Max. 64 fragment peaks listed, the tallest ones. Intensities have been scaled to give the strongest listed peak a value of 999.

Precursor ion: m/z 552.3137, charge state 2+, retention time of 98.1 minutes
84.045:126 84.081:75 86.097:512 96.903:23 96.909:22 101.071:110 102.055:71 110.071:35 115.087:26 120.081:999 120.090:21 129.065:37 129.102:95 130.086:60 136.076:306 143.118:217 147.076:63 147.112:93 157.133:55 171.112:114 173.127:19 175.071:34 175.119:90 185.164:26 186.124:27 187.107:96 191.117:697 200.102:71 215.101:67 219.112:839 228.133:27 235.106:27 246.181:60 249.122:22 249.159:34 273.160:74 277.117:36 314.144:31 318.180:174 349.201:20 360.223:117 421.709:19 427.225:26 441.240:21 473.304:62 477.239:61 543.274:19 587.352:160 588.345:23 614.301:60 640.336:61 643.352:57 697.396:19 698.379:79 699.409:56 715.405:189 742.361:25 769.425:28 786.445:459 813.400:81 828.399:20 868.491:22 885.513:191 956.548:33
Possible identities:
#1 FAVAQNLNVK (0.99)
Calculated mass: 1102.6135 Da; Intensity explained: 76%; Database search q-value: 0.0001; Measured neutral mass: 1102.613 Da; Residues whose order the peaks leave open: none
Explained peaks: 84.045 [imm. Q-NH3]; 84.081 [imm. K-NH3]; 86.097 [imm. L/I]; 101.071 [imm. Q]; 120.081 [imm. F]; 129.102 [y1-H2O]; 130.086 [y1-NH3]; 143.118 [int. AV-CO]; 147.112 [y1]; 171.112 [int. AV]; 191.117 [a2]; 200.102 [int. AQ]; 219.112 [b2]; 228.133 [int. NL]; 246.181 [y2]; 314.144 [int. AQN]; 318.180 [b3]; 360.223 [y3]; 473.304 [y4]; 587.352 [y5]; 698.379 [y6-NH3]; 715.405 [y6]; 769.425 [y7-NH3]; 786.445 [y7]; 868.491 [y8-NH3]; 885.513 [y8]; 956.548 [y9]

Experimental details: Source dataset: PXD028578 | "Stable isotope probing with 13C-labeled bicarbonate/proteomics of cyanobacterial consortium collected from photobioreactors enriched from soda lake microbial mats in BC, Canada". Recorded for this sample: organism: cyanobacterial consortium (Candidatus Phormidium alkaliphilum with heterotrophic bacteria); material: cell pellet; treatment: 13C-bicarbonate (2% 13C); setting: stirred photobioreactor, 16:8 h light:dark. The protein sample was treated with trypsin for digestion. Run on Q Exactive, fragmented with HCD.